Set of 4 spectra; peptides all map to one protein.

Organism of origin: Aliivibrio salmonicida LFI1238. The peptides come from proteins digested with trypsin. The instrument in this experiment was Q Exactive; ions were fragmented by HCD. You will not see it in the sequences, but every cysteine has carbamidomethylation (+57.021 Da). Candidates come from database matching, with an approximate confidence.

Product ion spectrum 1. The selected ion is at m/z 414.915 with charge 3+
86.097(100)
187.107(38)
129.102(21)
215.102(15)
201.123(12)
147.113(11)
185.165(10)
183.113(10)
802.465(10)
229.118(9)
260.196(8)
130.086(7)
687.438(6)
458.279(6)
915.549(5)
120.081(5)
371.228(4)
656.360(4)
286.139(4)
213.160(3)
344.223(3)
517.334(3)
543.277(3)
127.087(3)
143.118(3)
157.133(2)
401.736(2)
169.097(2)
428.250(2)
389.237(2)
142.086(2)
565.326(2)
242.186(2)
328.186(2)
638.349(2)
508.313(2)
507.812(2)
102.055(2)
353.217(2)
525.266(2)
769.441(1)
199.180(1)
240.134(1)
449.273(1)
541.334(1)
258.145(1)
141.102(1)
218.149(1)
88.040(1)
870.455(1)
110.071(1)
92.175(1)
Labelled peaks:
147.113,y1
260.196,y2
389.237,y3
517.334,y4
687.438,y6
344.223,y6²⁺
802.465,y7
401.736,y7²⁺
915.549,y8
458.279,y8²⁺
507.812,y9²⁺
565.326,y10²⁺
229.118,b2
328.186,b3
129.102,y1-H2O
130.086,y1-NH3
242.186,y2-H2O
371.228,y3-H2O
449.273,y8-H2O²⁺
201.123,a2
185.165,int. VL-CO
187.107,int. DV-CO
213.160,int. VL
215.102,int. DV
240.134,int. KE-H2O
258.145,int. KE
286.139,int. LDG
428.250,int. GLKE
86.097,imm L/I
88.040,imm D
102.055,imm E
508.313,y9²⁺+i
Assignment: LDVLDGLKELK
Chance of being right: 99%
Could also be: none in contention

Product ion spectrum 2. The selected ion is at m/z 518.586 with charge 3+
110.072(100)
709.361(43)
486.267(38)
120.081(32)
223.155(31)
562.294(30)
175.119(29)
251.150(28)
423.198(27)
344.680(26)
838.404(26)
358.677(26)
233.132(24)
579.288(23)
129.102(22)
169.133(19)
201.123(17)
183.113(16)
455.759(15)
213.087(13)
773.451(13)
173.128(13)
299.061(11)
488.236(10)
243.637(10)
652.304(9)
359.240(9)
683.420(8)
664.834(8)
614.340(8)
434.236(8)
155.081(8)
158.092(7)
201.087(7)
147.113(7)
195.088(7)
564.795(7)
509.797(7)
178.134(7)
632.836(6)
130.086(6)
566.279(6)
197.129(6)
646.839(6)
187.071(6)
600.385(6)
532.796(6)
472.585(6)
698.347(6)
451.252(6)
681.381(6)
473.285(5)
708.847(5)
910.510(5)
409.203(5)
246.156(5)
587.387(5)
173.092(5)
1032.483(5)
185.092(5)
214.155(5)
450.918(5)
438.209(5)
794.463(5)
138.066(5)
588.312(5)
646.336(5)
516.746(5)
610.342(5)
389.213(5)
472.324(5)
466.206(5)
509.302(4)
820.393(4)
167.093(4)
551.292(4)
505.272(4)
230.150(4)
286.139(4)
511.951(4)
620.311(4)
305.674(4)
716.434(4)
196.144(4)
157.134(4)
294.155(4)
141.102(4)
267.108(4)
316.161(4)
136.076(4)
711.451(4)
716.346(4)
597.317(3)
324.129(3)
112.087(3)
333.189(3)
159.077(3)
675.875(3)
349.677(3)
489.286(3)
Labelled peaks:
175.119,y1
333.189,y3
434.236,y4
505.272,y5
562.294,y6
709.361,y7
838.404,y8
488.236,y9²⁺
1032.483,y10
516.746,y10²⁺
566.279,y11²⁺
652.304,y13²⁺
708.847,y14²⁺
251.150,b2
423.198,b4
579.288,b6
716.346,b7
358.677,b7²⁺
158.092,y1-NH3
316.161,y3-NH3
820.393,y8-H2O
223.155,a2
551.292,a6
155.081,int. AT-H2O
159.077,int. TG
167.093,int. GH-CO
173.092,int. AT
195.088,int. GH
267.108,int. HE
286.139,int. LGD
294.155,int. VGH
324.129,int. GHE
110.072,imm H
112.087,imm R-NH3
120.081,imm F
Assignment: HLGDVGHEFGATTGR
Chance of being right: 99%
Could also be: none in contention

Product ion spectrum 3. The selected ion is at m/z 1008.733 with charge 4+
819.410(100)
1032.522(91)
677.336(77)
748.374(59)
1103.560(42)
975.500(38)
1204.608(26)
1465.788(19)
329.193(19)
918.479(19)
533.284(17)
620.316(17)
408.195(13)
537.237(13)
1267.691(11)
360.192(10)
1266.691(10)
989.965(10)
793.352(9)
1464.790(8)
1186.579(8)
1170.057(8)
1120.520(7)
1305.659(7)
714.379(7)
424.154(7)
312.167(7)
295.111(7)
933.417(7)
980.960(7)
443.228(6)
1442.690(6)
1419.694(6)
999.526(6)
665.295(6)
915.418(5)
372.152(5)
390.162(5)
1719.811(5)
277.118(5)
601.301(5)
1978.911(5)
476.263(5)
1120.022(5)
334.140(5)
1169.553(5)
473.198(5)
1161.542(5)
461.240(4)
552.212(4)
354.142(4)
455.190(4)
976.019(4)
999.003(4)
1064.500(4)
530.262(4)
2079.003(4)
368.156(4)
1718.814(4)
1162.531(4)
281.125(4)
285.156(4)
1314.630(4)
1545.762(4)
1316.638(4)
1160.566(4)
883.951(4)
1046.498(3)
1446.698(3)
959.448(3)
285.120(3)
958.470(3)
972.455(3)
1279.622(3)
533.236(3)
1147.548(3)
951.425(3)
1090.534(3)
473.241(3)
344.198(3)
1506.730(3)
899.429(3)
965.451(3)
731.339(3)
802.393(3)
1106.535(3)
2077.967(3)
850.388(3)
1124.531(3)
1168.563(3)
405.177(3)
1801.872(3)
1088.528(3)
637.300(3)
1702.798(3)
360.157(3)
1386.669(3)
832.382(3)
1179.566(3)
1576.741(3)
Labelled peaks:
329.193,y3
476.263,y4
533.284,y5
620.316,y6
677.336,y7
748.374,y8
819.410,y9
918.479,y10
975.500,y11
1032.522,y12
1103.560,y13
1204.608,y14
1305.659,y15
1419.694,y16
1506.730,y17
408.195,b3
537.237,b4
665.295,b6
793.352,b7
951.425,b9
1064.500,b10
1978.911,b18
989.965,b18²⁺
1120.022,b20²⁺
1169.553,b21²⁺
312.167,y3-NH3
958.470,y11-NH3
1576.741,y18-NH3
344.198,b3-CH4SO
473.241,b4-CH4SO
530.262,b5-CH4SO
601.301,b6-CH4SO
933.417,b9-H2O
1046.498,b10-H2O
1160.566,b11-NH3
899.429,b17-H2O²⁺
980.960,b18-H2O²⁺
637.300,a6
277.118,int. FE
285.156,int. AGGV
295.111,int. M[Oxidation]F
334.140,int. FEG
360.192,int. PYV
390.162,int. TSSN
405.177,int. FEGA
424.154,int. M[Oxidation]FE
461.240,int. PYVT
1120.520,b20²⁺+i
1170.057,b21²⁺+i
Assignment: IM[Oxidation]FEGAQGTLLDIDHGTYPYVTSSNTTAGGVAAGSGFGPR
Chance of being right: 99%
Could also be: none in contention

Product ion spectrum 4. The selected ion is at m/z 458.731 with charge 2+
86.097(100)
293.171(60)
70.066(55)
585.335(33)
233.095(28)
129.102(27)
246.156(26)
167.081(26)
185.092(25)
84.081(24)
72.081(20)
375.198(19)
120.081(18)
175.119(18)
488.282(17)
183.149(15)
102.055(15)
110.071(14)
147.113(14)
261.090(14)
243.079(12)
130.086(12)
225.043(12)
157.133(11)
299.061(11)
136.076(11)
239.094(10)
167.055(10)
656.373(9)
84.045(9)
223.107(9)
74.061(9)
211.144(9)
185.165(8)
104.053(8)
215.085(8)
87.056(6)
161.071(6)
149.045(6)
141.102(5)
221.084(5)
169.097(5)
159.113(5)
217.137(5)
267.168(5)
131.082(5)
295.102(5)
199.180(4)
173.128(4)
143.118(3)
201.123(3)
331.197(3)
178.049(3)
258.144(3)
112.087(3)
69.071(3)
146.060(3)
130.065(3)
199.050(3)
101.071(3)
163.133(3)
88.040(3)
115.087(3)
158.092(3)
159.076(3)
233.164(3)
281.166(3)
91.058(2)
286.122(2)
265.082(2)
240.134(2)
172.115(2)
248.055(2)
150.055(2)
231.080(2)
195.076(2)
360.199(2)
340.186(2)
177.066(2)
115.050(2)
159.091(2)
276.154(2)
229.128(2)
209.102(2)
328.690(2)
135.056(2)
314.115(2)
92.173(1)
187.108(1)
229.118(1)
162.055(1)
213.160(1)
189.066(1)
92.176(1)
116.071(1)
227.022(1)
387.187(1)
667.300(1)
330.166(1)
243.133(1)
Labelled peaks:
175.119,y1
246.156,y2
375.198,y3
488.282,y4
585.335,y5
293.171,y5²⁺
656.373,y6
328.690,y6²⁺
261.090,b2
158.092,y1-NH3
229.128,y2-NH3
243.079,b2-H2O
314.115,b3-H2O
102.055,a1
233.095,a2
141.102,int. AP-CO
169.097,int. AP
183.149,int. PL-CO
211.144,int. PL
243.133,int. LE
340.186,int. PLE
70.066,imm P
84.045,imm E-H2O
86.097,imm L/I
104.053,imm M
112.087,imm R-NH3
Assignment: EMAPLEAR
Chance of being right: 99%
Could also be: none in contention

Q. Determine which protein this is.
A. Adenylosuccinate synthetase (purA, B6EMQ2).

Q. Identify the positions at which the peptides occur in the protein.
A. EMAPLEAR (83-90), IMFEGAQGTLLDIDHGTYPYVTSSNTTAGGVAAGSGFGPR (219-258), HLGDVGHEFGATTGR (296-310), LDVLDGLKELK (339-349).

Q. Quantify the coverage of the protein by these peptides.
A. Residue count: 74 covered of 438 total (17%).